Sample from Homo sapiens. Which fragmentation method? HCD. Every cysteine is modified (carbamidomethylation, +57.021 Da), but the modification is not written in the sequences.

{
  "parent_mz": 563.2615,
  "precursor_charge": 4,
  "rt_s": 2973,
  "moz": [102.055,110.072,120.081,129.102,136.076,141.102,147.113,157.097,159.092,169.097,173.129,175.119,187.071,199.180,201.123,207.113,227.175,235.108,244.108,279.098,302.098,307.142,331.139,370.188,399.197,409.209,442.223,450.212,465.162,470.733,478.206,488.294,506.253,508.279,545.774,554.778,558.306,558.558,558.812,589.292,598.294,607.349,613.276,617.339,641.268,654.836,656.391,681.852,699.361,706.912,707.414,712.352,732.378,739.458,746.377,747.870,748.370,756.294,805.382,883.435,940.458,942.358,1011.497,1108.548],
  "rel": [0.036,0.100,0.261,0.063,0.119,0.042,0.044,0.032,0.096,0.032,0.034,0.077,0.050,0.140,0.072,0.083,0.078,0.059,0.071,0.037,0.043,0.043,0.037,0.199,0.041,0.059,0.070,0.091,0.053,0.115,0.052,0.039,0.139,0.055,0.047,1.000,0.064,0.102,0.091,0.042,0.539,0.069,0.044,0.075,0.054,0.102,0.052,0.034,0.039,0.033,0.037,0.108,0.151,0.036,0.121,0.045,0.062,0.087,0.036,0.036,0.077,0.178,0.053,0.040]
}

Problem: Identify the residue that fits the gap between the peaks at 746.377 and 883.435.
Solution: A gap of 137.058 fits histidine (H), residue mass 137.059.

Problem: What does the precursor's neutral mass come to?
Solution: That works out to 2249.017 Da: (m/z − 1.00728) × 4.

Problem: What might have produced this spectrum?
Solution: FSGWYDADLSPAGHEEAKRGG
Reliability: almost certain

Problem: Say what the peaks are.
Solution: y5 at 488.294 | y6 at 617.339 | y7 at 746.377 | y8 at 883.435 | y8^2 at 442.223 | y9 at 940.458 | y9^2 at 470.733 | y10 at 1011.497 | y10^2 at 506.253 | y11 at 1108.548 | y11^2 at 554.778 | y11^3 at 370.188 | y12^2 at 598.294 | y12^3 at 399.197 | y13^2 at 654.836 | y14^2 at 712.352 | y15^2 at 747.870 | y16^2 at 805.382 | b2 at 235.108 | b4 at 478.206 | b5 at 641.268 | b6 at 756.294 | b8 at 942.358 | y11-H2O^2 at 545.774 | y12-H2O^2 at 589.292 | a2 at 207.113 | a4 at 450.212 | a5 at 613.276 | int. PA-CO at 141.102 | int. PA at 169.097 | int. LS-CO at 173.129 | int. DA at 187.071 | int. LS at 201.123 | int. GW at 244.108 | int. YD at 279.098 | int. DAD at 302.098 | int. SGW at 331.139 | int. YDAD at 465.162 | Imm-E at 102.055 | Imm-H at 110.072 | Imm-F at 120.081 | Imm-Y at 136.076 | Imm-W at 159.092 | y15^2 isotope at 748.370

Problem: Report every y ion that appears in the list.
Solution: y5, y6, y7, y8, y9, y10, y11, y12, y13, y14, y15 and y16.

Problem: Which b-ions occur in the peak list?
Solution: b2, b4, b5, b6 and b8.